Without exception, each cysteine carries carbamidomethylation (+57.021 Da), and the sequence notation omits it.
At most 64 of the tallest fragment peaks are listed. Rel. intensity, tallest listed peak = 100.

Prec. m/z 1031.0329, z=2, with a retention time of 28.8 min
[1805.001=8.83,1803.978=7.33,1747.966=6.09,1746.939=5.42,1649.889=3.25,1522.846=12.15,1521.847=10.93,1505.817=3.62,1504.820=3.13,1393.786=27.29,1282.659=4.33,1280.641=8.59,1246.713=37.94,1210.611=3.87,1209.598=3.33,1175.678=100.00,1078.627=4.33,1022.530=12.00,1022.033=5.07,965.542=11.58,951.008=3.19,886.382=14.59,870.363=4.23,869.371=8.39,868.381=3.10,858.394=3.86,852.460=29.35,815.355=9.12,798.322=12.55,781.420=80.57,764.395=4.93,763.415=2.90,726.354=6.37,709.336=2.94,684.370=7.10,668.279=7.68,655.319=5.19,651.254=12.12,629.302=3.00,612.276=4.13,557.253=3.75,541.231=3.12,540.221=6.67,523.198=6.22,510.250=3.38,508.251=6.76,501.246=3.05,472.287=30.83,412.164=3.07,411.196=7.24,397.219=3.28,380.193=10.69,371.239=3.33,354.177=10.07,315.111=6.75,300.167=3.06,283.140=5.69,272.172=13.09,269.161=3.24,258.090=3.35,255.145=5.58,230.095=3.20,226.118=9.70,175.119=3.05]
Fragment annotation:
y1 175.119
y2 272.172
y3 371.239
y4 472.287
y6 684.370
y7 781.420
y8 852.460
y9 965.542
y10 1078.627
y11 1175.678
y12 1246.713
y13 1393.786
y14 1521.847
y15 1649.889
y16 1746.939
y17 1803.978
y18++ 951.008
b2 258.090
b3 315.111
b4 412.164
b5 540.221
b6 668.279
b7 815.355
b8 886.382
b11 1209.598
b12 1280.641
y2-NH3 255.145
y7-H2O 763.415
y7-NH3 764.395
y14-NH3 1504.820
b5-NH3 523.198
b6-NH3 651.254
b7-NH3 798.322
b8-H2O 868.381
b8-NH3 869.371
a2 230.095
a8 858.394
parent-H2O++ 1022.033
parent-NH3++ 1022.530
internal PQ 226.118
internal GPQ 283.140
internal PQQ 354.177
internal PGPQ 380.193
internal GPQQ 411.196
internal PQQF 501.246
internal PGPQQ 508.251
internal PGPQQF 655.319
b11 isotope 1210.611
y14-NH3 isotope 1505.817
y14 isotope 1522.846
Putative peptide: CPGPQQFAPLLAPPDTVPR, high
Chemical formula: C93H145N25O26S | Precursor error: -0.0 ppm | Matched intensity: 91% | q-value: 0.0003 | Source protein: LysM domain-containing GPI-anchored protein 1 (LYM1, Q93ZH0) | Order not shown by the fragments: P14-D15

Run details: Sample conditions: organism: Arabidopsis thaliana; strain: Columbia; material: native 2D gel piece of submerged culture medium; genotype: wild type; medium: B5 liquid medium with 1% sucrose; extract: in-gel Lys-C/trypsin digest. Digestion of the proteins employed trypsin. Instrument = Q Exactive; fragmentation = HCD.